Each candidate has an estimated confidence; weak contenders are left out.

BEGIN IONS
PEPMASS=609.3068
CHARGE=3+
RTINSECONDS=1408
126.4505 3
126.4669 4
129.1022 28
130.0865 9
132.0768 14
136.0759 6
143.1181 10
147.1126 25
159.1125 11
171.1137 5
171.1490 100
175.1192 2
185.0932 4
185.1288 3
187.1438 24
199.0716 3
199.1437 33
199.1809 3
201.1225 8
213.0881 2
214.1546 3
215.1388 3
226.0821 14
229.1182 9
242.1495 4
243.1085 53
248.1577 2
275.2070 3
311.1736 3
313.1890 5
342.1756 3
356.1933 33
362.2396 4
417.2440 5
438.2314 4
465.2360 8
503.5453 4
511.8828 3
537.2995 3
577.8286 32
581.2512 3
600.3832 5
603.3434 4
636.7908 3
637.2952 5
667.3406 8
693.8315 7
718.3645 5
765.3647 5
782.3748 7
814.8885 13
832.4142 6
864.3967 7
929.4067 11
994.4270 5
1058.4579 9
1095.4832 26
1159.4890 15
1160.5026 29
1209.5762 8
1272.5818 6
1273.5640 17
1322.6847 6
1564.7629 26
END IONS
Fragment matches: 129.1022 -> y1-H2O+, 130.0865 -> y1-NH3+, 147.1126 -> y1+, 171.1490 -> a2+, 199.1437 -> b2+, 275.2070 -> y2+, 313.1890 -> b3+, 342.1756 -> internal VNQ, 356.1933 -> internal NQL, 362.2396 -> y3+, 537.2995 -> b5-NH3+, 603.3434 -> y6-CH4SO+, 636.7908 -> y11++, 667.3406 -> y6+, 782.3748 -> y7+, 929.4067 -> y8+, 1058.4579 -> y9+, 1159.4890 -> y10+, 1272.5818 -> y11+
First choice: VVNQLLTEM[Oxidation]DGM[Oxidation]TSKK (confidence 99%)
Mods: oxidation on M9 and oxidation on M12 | Molecular formula: C75H132N20O28S2 | Calculated monoisotopic mass: 1824.8961 Da | Mass error: +1.3 ppm | Share of listed intensity explained: 42% | Cleavages seen: 11 of 15 | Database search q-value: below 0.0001 | Protein: CDC48 protein (SMACR_00109, A0A8S8ZNS3) | Organism: Sordaria macrospora | Measured neutral mass: 1824.899 Da | Residues the ladder does not order: Q4-L5, G11-T13

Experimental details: This sample is of Sordaria macrospora origin. Proteogenomics study refining the genome annotation of the model fungus Sordaria macrospora by combining database searches, six-frame translation and de novo peptide sequencing. Wild-type mycelium was grown in different media (BMM, CM, SWG) and for different times (2 to 7 days) to cover developmental and physiological states, including detection of A-to-I RNA editing events. Recorded for this sample: strain: R19027 (wild type); genotype: wild type; genome: PRJNA391581; material: mycelium; time: 7 days; medium: BMM liquid medium; method: trypsin digestion, pH 8. The digestion used trypsin.